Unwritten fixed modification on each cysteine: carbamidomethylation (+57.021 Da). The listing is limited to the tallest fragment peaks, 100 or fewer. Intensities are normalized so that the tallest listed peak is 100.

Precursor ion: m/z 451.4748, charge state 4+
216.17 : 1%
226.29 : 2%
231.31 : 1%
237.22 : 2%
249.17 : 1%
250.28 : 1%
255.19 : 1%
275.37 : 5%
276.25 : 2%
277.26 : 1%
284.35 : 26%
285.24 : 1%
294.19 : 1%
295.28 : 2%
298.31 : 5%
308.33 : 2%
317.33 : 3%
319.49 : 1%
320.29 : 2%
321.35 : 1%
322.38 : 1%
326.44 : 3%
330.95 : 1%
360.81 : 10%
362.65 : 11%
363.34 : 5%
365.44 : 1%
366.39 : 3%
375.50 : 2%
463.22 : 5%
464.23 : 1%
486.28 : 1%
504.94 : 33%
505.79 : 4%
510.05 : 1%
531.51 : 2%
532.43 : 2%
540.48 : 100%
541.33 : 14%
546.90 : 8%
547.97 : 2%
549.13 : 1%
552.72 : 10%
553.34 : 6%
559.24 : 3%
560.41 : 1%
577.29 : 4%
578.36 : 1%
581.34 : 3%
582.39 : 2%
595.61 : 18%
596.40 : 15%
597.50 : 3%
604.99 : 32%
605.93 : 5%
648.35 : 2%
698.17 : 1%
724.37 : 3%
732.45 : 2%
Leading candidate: FKN[Deamidated]GFEALREFDSNK
Estimated confidence: 0.90
Chemical formula: C81H119N21O26; Calculated mass: 1801.8635 Da; Intensity explained: 56%; Protein match: EF-hand domain-containing protein (B9G79_05675, A0A1Z3N6J7); Organism: Bdellovibrio bacteriovorus; Residues whose order the peaks leave open: K2-F5, L8-F11, D12-K15
Fragment matches:
- b5^2, 298.31
- y9^3, 360.81
- b6^2, 362.65
- y4, 463.22
- y4 M+1, 464.23
- y8^2, 504.94
- y9^2, 540.48
- y14^3, 552.72
- b5-H2O, 577.29
- b5-H2O M+1, 578.36
- y10^2, 604.99
- b6, 724.37

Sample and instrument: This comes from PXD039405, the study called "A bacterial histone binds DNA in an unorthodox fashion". The sample: organism: Bdellovibrio bacteriovorus; material: cells; extract: sucrose gradient top fraction (soluble cytosolic proteins); method: LTQ Orbitrap Velos, CID, 120 min stepped gradient. The digestion used trypsin. The experiment used CID for fragmentation. MS2 resolution: low (0.5 m/z tolerance).